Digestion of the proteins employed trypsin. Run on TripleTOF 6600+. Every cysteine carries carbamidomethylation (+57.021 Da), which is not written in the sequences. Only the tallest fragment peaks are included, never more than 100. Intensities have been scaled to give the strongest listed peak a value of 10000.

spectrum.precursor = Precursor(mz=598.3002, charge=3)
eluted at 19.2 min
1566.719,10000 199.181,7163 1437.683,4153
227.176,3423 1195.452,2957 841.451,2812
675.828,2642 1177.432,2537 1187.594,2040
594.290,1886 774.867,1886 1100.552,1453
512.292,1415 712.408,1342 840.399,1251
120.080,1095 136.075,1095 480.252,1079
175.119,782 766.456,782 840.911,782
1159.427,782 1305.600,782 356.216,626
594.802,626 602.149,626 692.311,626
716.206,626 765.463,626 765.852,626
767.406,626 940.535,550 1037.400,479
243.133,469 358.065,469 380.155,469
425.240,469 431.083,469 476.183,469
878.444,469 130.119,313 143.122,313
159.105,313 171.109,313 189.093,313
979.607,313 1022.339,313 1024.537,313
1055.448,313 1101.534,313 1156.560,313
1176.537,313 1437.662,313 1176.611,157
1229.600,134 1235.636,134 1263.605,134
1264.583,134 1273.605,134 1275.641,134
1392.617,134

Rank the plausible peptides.
#1 IIESYSCVELSHISR (confidence 0.99)

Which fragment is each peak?
136.075 (immonium Y); 175.119 (y(1)); 199.181 (a(2)); 227.176 (b(2)); 243.133 (int. IE); 356.216 (b(3)); 425.240 (b(4)-H2O); 476.183 (int. SCVE); 512.292 (y(4)); 594.290 (y(10)++); 675.828 (y(11)++); 712.408 (y(6)); 774.867 (y(13)-H2O++); 840.399 (y(14)++); 841.451 (y(7)); 940.535 (y(8)); 1100.552 (y(9)); 1187.594 (y(10)); 1263.605 (b(11)-H2O); 1437.683 (y(12)); 1566.719 (y(13))

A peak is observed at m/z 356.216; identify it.
m/z 356.216 = b(3); the first 3 residues (IIE), charge 1+.

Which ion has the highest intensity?
The peak at m/z 1566.719 is the ion y(13), which here means the last 13 residues (ESYSCVELSHISR), charge 1+.

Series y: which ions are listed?
y1, y4, y6, y7, y8, y9, y10, y11, y12, y13 and y14.

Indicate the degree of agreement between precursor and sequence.
The m/z calculates to 598.3015, so the error is -2.1 ppm.